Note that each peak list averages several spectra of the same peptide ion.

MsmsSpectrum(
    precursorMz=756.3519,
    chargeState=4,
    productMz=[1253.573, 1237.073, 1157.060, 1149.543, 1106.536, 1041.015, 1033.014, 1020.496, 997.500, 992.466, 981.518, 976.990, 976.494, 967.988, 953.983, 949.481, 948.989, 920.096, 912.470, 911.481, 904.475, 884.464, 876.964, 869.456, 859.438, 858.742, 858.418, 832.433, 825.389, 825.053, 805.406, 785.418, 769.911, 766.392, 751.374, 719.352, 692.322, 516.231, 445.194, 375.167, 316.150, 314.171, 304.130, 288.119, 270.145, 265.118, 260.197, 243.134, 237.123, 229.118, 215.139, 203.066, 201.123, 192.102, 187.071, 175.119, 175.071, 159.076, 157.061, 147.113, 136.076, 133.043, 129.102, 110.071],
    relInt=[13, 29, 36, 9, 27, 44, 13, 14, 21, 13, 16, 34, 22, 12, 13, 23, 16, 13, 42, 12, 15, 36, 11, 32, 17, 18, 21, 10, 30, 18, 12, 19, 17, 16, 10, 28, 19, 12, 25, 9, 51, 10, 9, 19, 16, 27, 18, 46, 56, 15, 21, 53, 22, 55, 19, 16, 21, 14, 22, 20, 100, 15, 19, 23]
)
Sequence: YTGEVC(cam)TMSSFLDREQHSMYNLVVR [very likely]
PTMs: carbamidomethylation on C6 | Elemental formula: C129H200N36O42S3 | Monoisotopic mass: 3021.3783 Da | Backbone bonds with an ion: 10 of 24 | Species: Homo sapiens | Order taken from the database: Y1-T2, G3-V5, F11-D13, R14-H17, S18-V24
Peaks accounted for: immonium H at 110.071, immonium C(cam) at 133.043, immonium Y at 136.076, y1 at 175.119, a2 at 237.123, b2 at 265.118, internal-TGE at 288.119, b3-H2O at 304.130, y12++ at 766.392, y20+++ at 825.053, y20+++ 13C at 825.389, y23+++ at 920.096, y15++ at 953.983, y8 at 981.518, y16++ at 997.500, y17++ at 1041.015, y18++ at 1106.536, y19++ at 1157.060, y20++ at 1237.073

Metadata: The sample derives from Homo sapiens. Fragment ions were generated by HCD.